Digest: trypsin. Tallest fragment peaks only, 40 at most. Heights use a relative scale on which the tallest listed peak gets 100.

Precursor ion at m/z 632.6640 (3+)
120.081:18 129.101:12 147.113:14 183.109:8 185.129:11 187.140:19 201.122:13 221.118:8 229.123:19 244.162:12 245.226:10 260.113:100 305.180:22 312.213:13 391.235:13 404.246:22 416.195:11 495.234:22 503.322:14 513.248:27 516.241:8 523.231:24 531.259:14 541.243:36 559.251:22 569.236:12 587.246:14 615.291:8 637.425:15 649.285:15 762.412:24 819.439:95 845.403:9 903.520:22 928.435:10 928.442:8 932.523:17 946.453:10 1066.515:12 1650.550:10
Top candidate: IDTFGDLTTIGGAMVVTGK
Probability correct: 99%
Formula: C83H138N20O28S; Bonds covered: 9 of 18; Precursor neutral mass: 1894.970 Da; Residues the ladder does not order: I1-D2, T3-D6, L7-T9, G12-M14, T17-G18
Labelled peaks: [(147.113, "y1"), (305.180, "y3"), (404.246, "y4"), (503.322, "y5"), (762.412, "y8"), (819.439, "y9"), (932.523, "y10"), (229.123, "b2"), (649.285, "b6"), (129.101, "y1-H2O"), (516.241, "b5-H2O"), (845.403, "b8-H2O"), (946.453, "b9-H2O"), (201.122, "a2"), (120.081, "immonium F")]